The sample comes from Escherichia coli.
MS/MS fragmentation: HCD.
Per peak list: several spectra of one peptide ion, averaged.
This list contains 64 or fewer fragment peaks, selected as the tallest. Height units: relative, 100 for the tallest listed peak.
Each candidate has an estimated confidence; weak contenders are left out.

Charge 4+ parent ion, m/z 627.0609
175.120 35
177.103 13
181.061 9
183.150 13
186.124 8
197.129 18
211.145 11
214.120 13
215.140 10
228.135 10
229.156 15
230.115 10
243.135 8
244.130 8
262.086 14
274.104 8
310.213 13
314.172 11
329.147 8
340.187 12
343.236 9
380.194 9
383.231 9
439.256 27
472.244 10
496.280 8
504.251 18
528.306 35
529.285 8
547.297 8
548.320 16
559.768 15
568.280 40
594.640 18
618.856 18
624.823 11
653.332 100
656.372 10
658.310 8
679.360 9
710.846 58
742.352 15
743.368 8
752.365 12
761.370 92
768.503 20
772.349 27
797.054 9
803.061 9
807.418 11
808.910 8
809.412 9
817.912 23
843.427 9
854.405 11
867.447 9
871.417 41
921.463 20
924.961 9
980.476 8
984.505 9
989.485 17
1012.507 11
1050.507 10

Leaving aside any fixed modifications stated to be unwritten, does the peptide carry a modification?
Modifications to report: none.

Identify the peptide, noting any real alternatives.
VNDAKEDVLTDGIQTFPDRTDR (99%)

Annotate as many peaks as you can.
y(1) 175.120; a(2) 186.124; LT-H2O internal 197.129; b(2) 214.120; LT internal 215.140; QT internal 230.115; TDG internal 274.104; b(3) 329.147; y(6)²⁺ 380.194; KEDV internal 472.244; y(8)²⁺ 504.251; y(4)-H2O 529.285; y(4) 547.297; y(9)-NH3²⁺ 559.768; y(9)²⁺ 568.280; y(10)²⁺ 624.823; y(11)²⁺ 653.332; y(12)²⁺ 710.846; y(6)-NH3 742.352; y(6)-NH3 13C 743.368; y(13)-H2O²⁺ 752.365; y(13)²⁺ 761.370; b(7) 772.349; y(14)-H2O²⁺ 808.910; y(14)-H2O²⁺ 13C 809.412; y(14)²⁺ 817.912; a(8) 843.427; y(15)²⁺ 867.447; b(8) 871.417; y(16)²⁺ 924.961; y(17)-H2O²⁺ 980.476; b(9) 984.505; y(17)²⁺ 989.485

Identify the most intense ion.
The signal at m/z 653.332 corresponds to y(11)²⁺, namely the last 11 residues (GIQTFPDRTDR), charge 2+.